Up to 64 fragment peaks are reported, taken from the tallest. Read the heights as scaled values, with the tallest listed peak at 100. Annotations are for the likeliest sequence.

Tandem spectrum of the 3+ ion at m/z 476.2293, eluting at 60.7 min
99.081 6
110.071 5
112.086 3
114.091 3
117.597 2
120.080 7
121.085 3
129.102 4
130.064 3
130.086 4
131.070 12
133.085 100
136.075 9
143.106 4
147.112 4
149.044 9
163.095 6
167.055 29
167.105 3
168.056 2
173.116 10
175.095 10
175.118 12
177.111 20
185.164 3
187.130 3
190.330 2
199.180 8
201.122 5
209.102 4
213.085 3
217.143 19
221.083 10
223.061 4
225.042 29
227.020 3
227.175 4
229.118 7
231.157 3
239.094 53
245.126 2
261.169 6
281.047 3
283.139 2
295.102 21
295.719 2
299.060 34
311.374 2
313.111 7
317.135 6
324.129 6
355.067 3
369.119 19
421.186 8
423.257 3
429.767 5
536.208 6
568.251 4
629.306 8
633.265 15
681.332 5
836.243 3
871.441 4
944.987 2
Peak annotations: 175.118 (y1 +R); 536.208 (y4 +DMD); 633.265 (y5 +P); 317.135 (y5^2); 209.102 (b2 +AH); 324.129 (b3 +D); 421.186 (b4 +P); 568.251 (b5 +F); 681.332 (b6 +L); 110.071 (imm(H)); 112.086 (imm(R-NH3)); 120.080 (imm(F))
Sequence: AHDPFLIPDMDR 90%
Chemical formula: C63H95N17O19S | Calculated mass: 1425.6711 Da | Mass error: -3.5 ppm | Share of listed intensity explained: 13% | Cleavages seen: 8 of 11 | Protein: Single-stranded-DNA-specific exonuclease RecJ (recJ, A0A0K2GGD3) | Protein positions: 53-64 | Precursor neutral mass: 1425.666 Da | Residues whose order the peaks leave open: A1-H2, D9-D11

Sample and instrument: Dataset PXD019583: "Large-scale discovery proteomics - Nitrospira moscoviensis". Species sampled: Nitrospira moscoviensis. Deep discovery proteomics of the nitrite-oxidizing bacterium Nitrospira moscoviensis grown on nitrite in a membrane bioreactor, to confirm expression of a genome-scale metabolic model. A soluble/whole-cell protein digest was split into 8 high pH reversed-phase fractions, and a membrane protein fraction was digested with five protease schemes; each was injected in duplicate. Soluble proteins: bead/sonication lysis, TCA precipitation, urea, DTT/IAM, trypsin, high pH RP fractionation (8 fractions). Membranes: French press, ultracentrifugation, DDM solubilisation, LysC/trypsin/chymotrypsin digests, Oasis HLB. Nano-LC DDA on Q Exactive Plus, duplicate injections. Conditions of this sample: run type: fraction series; strain: M-1; genome: NZ_CP011801.1; material: cells; medium: NOB mineral salts medium with nitrite; setting: membrane bioreactor, steady state; extract: soluble protein fraction, high pH reversed-phase fractionated; fraction: high pH fraction 4. enzyme=trypsin.